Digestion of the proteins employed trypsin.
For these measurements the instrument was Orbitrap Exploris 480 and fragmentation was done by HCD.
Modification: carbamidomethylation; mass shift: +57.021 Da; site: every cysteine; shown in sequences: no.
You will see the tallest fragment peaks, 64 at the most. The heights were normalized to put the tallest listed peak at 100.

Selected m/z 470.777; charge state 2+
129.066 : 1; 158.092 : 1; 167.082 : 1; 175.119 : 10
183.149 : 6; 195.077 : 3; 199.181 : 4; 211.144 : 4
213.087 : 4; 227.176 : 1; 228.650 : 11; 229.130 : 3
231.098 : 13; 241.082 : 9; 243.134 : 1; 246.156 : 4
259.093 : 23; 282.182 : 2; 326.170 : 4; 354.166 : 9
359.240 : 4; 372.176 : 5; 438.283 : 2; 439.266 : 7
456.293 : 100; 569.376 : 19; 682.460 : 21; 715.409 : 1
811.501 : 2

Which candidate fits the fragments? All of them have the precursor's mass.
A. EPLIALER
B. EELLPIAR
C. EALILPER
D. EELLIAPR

EELLPIAR, choice B. Compare the matched b and y ions: 2 for A, 10 for B, 2 for C and 8 for D.

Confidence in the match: 99%
Annotation: y1 at 175.119; y2 at 246.156; y3 at 359.240; y4 at 456.293; y4^2 at 228.650; y5 at 569.376; y6 at 682.460; y7 at 811.501; b2 at 259.093; b3 at 372.176; y1-17 at 158.092; y2-17 at 229.130; y4-18 at 438.283; y4-17 at 439.266; b2-18 at 241.082; b3-18 at 354.166; a2 at 231.098; LP-28 internal at 183.149; LL-28 internal at 199.181; LP internal at 211.144; LL internal at 227.176; EL internal at 243.134; PIA internal at 282.182